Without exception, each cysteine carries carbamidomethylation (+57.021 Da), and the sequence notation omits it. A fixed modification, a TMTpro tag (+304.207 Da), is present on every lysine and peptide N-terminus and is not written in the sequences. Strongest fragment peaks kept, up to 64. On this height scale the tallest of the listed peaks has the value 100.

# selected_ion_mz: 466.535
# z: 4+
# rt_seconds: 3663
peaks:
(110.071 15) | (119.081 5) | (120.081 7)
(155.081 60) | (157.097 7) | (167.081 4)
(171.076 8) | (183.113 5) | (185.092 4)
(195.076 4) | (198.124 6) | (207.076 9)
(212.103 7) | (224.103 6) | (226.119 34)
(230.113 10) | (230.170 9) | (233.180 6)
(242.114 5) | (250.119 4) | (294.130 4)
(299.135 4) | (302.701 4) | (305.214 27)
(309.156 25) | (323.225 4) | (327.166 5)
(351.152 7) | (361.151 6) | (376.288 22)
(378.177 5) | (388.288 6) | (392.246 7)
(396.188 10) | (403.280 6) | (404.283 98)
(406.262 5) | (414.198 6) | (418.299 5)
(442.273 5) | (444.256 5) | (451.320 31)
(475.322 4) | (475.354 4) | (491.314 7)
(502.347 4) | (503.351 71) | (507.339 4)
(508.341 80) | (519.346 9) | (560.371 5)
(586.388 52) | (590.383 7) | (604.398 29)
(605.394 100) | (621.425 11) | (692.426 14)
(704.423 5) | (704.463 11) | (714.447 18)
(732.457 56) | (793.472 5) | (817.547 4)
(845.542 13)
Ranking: {"VVTQLPGATSPGK": "99%"}
Mods: only the fixed ones
Molecular formula: C71[13C]14H145N17[15N]4O24
Matched intensity: 77%
Bond coverage: 10 of 12
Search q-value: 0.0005
Protein match: G protein-regulated inducer of neurite outgrowth 1 (Gprin1, A0A8I6AJM0)
Location: 549-561
Organism: Rattus norvegicus
Neutral mass: 1862.111 Da
Order taken from the database: P6-A8
Fragment ions: {"y1": 451.320, "y2": 508.341, "y3": 605.394, "y4": 692.426, "y5": 793.472, "b1": 404.283, "b2": 503.351, "b3": 604.398, "b4": 732.457, "b5": 845.542, "y2-NH3": 491.314, "b3-H2O": 586.388, "b4-H2O": 714.447, "a1": 376.288, "a2": 475.354, "a4": 704.463, "a5": 817.547, "int PG": 155.081, "int SP-CO": 157.097, "int SP-H2O": 167.081, "int SP": 185.092, "int TQ-H2O": 212.103, "int SPG-H2O": 224.103, "int PGA": 226.119, "int TQ": 230.113, "int SPG": 242.114, "int PGAT": 327.166, "int PGATS": 414.198, "whole tag": 305.214}

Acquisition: The material is from Rattus norvegicus. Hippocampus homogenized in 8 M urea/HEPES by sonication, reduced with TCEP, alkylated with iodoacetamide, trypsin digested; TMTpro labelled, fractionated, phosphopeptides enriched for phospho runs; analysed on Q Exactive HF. Conditions of this sample: material: hippocampus; time: aged (70 weeks old at start); tmt mix: ethanol gavage and water gavage rats; fraction: 14. Proteolysis was carried out with trypsin. The instrument in this experiment was Q Exactive HF.